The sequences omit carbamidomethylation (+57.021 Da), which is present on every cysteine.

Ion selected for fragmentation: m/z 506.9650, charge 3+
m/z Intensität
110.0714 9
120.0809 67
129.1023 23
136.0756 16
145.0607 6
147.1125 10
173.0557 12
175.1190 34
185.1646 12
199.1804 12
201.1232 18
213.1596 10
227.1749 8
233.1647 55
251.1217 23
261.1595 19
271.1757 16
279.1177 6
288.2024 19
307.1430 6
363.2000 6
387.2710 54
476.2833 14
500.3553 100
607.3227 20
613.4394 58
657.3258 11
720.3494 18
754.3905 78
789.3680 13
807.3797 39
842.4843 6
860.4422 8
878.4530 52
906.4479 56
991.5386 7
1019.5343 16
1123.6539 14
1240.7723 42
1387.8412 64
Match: MFLRGDSVILVLR (confident)
Calculated monoisotopic mass: 1517.8752 Da | Mass error: -1.3 ppm | Matched intensity: 77% | Bonds covered: 9 of 12 | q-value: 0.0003 | Observed mass: 1517.873 Da
Fragment assignments: F immonium = 120.0809, internal GD-CO = 145.0607, internal GD = 173.0557, y1 = 175.1190, internal VI-CO = 185.1646, internal IL-CO = 199.1804, internal VI = 213.1596, internal IL = 227.1749, internal FL-CO = 233.1647, a2 = 251.1217, internal FL = 261.1595, y2-NH3 = 271.1757, b2 = 279.1177, y2 = 288.2024, y3 = 387.2710, y4 = 500.3553, y5 = 613.4394, b6 = 720.3494, b7-H2O = 789.3680, b7 = 807.3797, a8 = 878.4530, b8 = 906.4479, a9 = 991.5386, b9 = 1019.5343, y11 = 1240.7723, y12 = 1387.8412

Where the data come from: The specimen is from Nematostella vectensis. Proteins were proteolysed with trypsin. The instrument in this experiment was Q Exactive. Charge deconvolution was applied to those fragments whose charge was readable.